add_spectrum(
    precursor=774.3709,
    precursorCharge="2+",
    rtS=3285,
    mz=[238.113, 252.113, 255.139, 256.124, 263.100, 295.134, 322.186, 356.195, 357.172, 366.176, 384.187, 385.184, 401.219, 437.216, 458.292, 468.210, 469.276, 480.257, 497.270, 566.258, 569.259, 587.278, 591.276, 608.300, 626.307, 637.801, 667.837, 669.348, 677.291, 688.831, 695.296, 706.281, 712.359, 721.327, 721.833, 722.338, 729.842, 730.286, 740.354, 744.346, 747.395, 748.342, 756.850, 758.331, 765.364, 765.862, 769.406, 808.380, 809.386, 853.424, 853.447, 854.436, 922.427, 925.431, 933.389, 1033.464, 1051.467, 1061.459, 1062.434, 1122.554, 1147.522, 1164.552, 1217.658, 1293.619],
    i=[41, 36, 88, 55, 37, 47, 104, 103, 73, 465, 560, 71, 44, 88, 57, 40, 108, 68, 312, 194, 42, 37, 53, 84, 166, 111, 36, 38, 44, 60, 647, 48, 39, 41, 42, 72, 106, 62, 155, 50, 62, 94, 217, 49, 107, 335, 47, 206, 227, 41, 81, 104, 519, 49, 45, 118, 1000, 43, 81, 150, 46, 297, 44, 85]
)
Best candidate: [+26.0157]-AGTQIENIEEDFR
ID confidence: fairly high
Other contenders: none found
Calculated mass: 1546.7264 Da
Mass error: +0.6 ppm
Intensity explained: 69%
Bonds covered: 8 of 12
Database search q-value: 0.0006
Measured neutral mass: 1546.727 Da
Stretches of unproven order: A1-Q4, F12-R13
Fragment matches: 322.186: y2, 366.176: b4-H2O, 384.187: b4, 437.216: y3, 469.276: a5, 497.270: b5, 566.258: y4, 608.300: b6-H2O, 626.307: b6, 637.801: y10-H2O²⁺, 677.291: y5-H2O, 688.831: y11-NH3²⁺, 695.296: y5, 712.359: a7, 722.338: b7-H2O, 740.354: b7, 765.364: precursor-H2O²⁺, 765.862: precursor-NH3²⁺, 808.380: y6, 853.447: b8, 922.427: y7, 1033.464: y8-H2O, 1051.467: y8, 1147.522: y9-NH3, 1164.552: y9

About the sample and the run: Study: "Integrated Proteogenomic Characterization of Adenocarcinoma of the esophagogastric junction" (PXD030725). The sample was taken from Homo sapiens. The sample: material: esophagogastric junction tissue. Digestion protease: trypsin. Data were collected on autoflex.